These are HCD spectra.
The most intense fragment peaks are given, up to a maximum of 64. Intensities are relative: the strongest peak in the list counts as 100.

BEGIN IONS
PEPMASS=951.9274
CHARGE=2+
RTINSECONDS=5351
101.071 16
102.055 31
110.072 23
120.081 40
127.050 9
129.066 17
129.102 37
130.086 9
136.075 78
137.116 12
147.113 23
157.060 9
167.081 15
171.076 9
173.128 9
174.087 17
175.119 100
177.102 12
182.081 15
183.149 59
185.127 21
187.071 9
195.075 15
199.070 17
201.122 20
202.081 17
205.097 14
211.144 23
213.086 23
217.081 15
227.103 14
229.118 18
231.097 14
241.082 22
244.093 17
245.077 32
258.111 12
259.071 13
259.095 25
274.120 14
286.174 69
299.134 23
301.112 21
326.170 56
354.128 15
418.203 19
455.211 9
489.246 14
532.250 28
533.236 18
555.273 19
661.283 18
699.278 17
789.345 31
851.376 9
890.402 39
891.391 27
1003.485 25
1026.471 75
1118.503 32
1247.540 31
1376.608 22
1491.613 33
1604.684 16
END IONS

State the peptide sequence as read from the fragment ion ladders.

The uncharged mass of the precursor at m/z 951.9274 (2+) is 1901.840 Da.

y ladder, starting at 19.018 for water plus a proton, read from the C-terminus:
y1 175.119: +156.101 = R
y3 418.203: +243.084 = a gap (could be D + Q, or E + N, or G + W, in either order)
y4 532.250: +114.047 = N
y5 661.283: +129.033 = E
y6 789.345: +128.062 = Q
y7 890.402: +101.057 = T
y8 1003.485: +113.083 = L/I
y9 1118.503: +115.018 = perhaps D
y10 1247.540: +129.037 = E
y12 1491.613: +244.073 = a gap (could be D + E, or M(+15.99) + P, in either order)
y13 1604.684: +113.071 = L/I
How far from the last y ion to MH+? 298.16 = residues not identified by this step

The b-ion series, read from the N-terminus, with a start of 1.007 (one proton):
b2 202.081: +201.074 = a gap (could be N + S, in either order)
b3 299.134: +97.053 = P

These steps get as far as [201.074 Da]PL[244.073 Da]E[115.018 Da]LTQEN[243.084 Da]R, leaving the gaps open. L = Leu or Ile.

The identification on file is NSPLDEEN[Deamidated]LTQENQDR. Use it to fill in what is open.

- NS: calculated 201.075, observed 201.074
- DE: calculated 244.070, observed 244.073
- N[Deamidated]: calculated 115.027, observed 115.018
- QD: calculated 243.086, observed 243.084
Calculated mass 1901.824 Da; observed 1901.840 Da.

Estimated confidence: 0.99
Peak assignments: immonium Q (101.071); immonium E (102.055); a2 (174.087); y1 (175.119); b2 (202.081); b3 (299.134); PLD internal (326.170); y3 (418.203); PLDE internal (455.211); y4 (532.250); y5 (661.283); PLDEEN[Deamidated] internal (699.278); y6 (789.345); y14 2+ (851.376); y7 (890.402); y8 (1003.485); y9 (1118.503); y10 (1247.540); y11 (1376.608); y12 (1491.613); y13 (1604.684)